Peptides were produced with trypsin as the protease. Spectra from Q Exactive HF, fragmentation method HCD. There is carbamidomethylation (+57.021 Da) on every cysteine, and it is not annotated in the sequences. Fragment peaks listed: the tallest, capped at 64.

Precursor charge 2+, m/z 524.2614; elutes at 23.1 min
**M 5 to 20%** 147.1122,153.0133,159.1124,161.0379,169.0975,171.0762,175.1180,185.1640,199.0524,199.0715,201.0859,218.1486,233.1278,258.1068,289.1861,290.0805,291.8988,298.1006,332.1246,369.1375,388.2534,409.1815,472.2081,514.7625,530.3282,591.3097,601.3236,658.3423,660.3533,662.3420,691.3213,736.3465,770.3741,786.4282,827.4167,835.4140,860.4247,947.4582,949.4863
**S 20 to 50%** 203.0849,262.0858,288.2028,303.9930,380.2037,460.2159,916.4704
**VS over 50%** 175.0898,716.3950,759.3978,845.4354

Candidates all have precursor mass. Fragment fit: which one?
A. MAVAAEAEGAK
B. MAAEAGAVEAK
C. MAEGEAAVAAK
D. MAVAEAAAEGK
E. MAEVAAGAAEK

Answer C: MAEGEAAVAAK.

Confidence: 0.99
Fragment assignments: 147.1122 is y1 +K, 218.1486 is y2 +A, 289.1861 is y3 +A, 388.2534 is y4 +V, 530.3282 is y6 +AA, 716.3950 is y8 +GE, 845.4354 is y9 +E, 916.4704 is y10 +A, 203.0849 is b2 +MA, 332.1246 is b3 +E, 827.4167 is y9-H2O, 175.0898 is a2, 258.1068 is int. AEG